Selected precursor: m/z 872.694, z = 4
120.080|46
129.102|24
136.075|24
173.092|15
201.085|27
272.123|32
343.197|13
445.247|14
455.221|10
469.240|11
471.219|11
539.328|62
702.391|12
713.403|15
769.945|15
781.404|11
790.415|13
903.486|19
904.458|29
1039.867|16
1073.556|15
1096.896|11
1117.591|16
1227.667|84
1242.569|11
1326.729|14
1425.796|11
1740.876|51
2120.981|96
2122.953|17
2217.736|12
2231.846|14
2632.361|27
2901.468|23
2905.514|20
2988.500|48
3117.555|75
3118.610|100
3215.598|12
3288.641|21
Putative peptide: AEAVESAQAGDRC[Carbamidomethyl]DFTGALIVVPDVSKLSTPGAR [high, 90%]
Mods: carbamidomethylation on C13
Formula: C148H243N43O52S
Bond coverage: 9 of 33
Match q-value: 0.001
Source protein: DNA replication licensing factor MCM6 (Mcm6, P97311)
Protein's organism: Mus musculus
Precursor neutral mass: 3486.747 Da
Residues whose order the peaks leave open: A1-E2, A7-L19, P23-R34
Peak identities: 1227.67: y12, 3117.56: y30, 2988.50: y29, 120.08: imm F, 272.12: b3, 201.09: b2, 2901.47: y28, 769.95: y15++, 713.40: y14++, 173.09: a2, 1326.73: y13, 343.20: int(TGAL), 1425.80: y14

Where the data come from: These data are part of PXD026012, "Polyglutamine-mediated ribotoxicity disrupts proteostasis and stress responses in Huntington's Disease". The study's record names Homo sapiens and Mus musculus. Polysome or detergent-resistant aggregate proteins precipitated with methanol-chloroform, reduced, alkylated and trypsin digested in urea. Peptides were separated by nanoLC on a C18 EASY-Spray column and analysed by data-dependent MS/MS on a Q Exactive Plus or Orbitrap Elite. Experimental condition: method: HCD, Orbitrap MS/MS peak list (MaxQuant). Proteolysis was carried out with trypsin. The peak lists were processed by MaxQuant, which moves fragments of known charge to their 1+ m/z.